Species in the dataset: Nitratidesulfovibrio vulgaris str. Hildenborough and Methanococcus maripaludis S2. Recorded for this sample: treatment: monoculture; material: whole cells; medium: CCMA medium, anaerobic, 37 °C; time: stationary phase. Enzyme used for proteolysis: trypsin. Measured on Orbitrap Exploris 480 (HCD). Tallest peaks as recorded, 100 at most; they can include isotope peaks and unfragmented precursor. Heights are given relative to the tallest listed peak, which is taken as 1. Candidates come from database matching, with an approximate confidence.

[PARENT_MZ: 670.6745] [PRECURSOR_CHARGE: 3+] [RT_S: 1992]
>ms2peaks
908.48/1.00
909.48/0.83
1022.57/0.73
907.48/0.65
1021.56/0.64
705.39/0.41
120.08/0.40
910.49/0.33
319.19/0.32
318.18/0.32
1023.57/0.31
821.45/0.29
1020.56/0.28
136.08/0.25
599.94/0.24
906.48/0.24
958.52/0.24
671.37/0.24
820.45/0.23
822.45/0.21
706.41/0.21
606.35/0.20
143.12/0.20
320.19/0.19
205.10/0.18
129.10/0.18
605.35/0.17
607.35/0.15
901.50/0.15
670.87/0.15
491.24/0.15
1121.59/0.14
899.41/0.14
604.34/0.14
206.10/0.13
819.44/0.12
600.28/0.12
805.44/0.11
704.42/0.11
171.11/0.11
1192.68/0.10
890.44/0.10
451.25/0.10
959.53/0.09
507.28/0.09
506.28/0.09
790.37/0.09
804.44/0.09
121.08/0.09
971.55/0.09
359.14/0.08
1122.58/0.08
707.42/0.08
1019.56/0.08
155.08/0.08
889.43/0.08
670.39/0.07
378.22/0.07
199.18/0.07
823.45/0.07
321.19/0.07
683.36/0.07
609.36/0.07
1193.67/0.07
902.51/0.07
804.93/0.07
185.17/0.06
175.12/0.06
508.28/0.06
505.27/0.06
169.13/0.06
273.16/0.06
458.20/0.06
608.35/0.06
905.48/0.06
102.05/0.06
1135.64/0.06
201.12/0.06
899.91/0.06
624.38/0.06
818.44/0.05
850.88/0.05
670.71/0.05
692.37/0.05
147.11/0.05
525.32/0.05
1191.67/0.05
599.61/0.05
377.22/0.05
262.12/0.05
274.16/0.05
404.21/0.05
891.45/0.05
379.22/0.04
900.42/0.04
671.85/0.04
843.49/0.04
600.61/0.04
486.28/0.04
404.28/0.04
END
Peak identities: y_1 +K at 147.11; y_4 +AGE at 404.21; y_5 +S at 491.24; y_6 +I at 604.34; y_7 +T at 705.39; y_8 +V at 804.44; y_9 +P at 901.50; y_9^2 at 451.25; y_10 +G at 958.52; y_11 +Y at 1121.59; b_2 +GI at 171.11; b_3 +F at 318.18; b_7 at 790.37; b_8 +V at 889.43; y_1-H2O at 129.10; a_2 at 143.12; PNM(+15.99) internal at 359.14; immonium E at 102.05; immonium F at 120.08; immonium Y at 136.08; immonium F iso1 at 121.08; y_9 iso1 at 902.51; y_10 iso1 at 959.53
Match: GIFNPNM(+15.99)VYGPVTISAGEK, 0.99
Modified residues: oxidation on M7
Theoretical neutral mass: 2008.9928 Da
Share of listed intensity explained: 23%
Bond coverage: 12 of 18
Order not shown by the fragments: G1-I2, N4-M7, A16-E18